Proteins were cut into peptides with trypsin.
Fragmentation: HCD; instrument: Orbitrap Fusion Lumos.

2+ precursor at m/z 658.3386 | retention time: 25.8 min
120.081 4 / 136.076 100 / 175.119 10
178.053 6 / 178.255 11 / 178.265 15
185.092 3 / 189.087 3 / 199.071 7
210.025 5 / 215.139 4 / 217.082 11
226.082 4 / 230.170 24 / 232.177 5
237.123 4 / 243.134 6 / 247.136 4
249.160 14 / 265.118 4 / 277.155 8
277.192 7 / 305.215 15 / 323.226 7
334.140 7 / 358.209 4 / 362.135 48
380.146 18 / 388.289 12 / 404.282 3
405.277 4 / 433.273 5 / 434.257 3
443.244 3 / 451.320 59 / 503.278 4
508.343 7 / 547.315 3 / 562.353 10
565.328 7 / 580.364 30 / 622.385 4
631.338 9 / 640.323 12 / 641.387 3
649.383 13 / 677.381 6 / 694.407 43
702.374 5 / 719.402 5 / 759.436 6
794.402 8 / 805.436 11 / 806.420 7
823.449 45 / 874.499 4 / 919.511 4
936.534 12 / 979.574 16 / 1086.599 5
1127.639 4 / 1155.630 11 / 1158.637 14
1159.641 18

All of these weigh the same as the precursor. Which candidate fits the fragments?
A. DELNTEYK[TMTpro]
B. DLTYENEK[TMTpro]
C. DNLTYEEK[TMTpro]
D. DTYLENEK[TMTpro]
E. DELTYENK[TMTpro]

Answer: D (DTYLENEK[TMTpro]). Matched ions (b and y): 1 for A, 4 for B, 3 for C, 7 for D and 2 for E.

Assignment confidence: firm, 99%
Peaks accounted for: {"immonium Y": 136.076, "a2": 189.087, "b2-H2O": 199.071, "internal-LE-CO": 215.139, "b2": 217.082, "internal-TY-CO": 237.123, "internal-LE": 243.134, "internal-YL-CO": 249.160, "internal-TY": 265.118, "internal-YL": 277.155, "cleaved tag": 305.215, "b3-H2O": 362.135, "b3": 380.146, "y1": 451.320, "y2-H2O": 562.353, "y2": 580.364, "y3-NH3": 677.381, "y3": 694.407, "y4-H2O": 805.436, "y4-NH3": 806.420, "y4": 823.449, "y5-NH3": 919.511, "y5": 936.534}